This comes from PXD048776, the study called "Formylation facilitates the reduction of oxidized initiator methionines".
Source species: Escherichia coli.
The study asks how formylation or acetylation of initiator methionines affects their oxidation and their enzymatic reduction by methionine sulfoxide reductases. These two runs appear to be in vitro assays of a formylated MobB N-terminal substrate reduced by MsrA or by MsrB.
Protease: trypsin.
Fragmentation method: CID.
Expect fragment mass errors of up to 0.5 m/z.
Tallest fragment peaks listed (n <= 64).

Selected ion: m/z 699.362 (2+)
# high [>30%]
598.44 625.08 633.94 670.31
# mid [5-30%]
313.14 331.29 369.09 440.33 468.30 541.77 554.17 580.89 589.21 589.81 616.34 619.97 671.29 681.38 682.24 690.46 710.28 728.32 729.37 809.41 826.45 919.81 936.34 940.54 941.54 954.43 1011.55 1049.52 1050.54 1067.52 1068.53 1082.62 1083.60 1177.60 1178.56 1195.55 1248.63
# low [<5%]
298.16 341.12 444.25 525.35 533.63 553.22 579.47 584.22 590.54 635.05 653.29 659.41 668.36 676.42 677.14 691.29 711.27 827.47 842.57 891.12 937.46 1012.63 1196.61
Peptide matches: {"EWAANRPELQAL": 0.99}
Formula: C62H96N18O19 | Calculated mass: 1396.7099 Da | Cleavages seen: 9 of 11 | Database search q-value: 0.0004 | Protein: Bifunctional protein PutA (putA, P09546) | Species: Escherichia coli | Peptide ends: one end was not made by the enzyme
Ion assignments: 633.94 = b11^2; 598.44 = b10^2; 670.31 = y6; 690.46 = precursor-18^2; 1177.60 = b10-18; 728.32 = b6; 710.28 = b6-18; 1049.52 = b9-18; 1082.62 = y10; 1067.52 = b9; 940.54 = y8; 1011.55 = y9; 440.33 = b4-18; 671.29 = y6 13C; 369.09 = b3-18; 936.34 = b8-18; 541.77 = y10^2; 729.37 = b6 13C; 954.43 = b8; 313.14 = y3-18; 1083.60 = y10 13C; 826.45 = y7; 1068.53 = b9 13C; 331.29 = y3; 941.54 = y8 13C; 1195.55 = b10; 809.41 = y7-17; 1248.63 = b11-18; 554.17 = b5-18; 444.25 = y4; 1012.63 = y9 13C; 1196.61 = b10 13C; 298.16 = b2-18; 653.29 = y6-17; 827.47 = y7 13C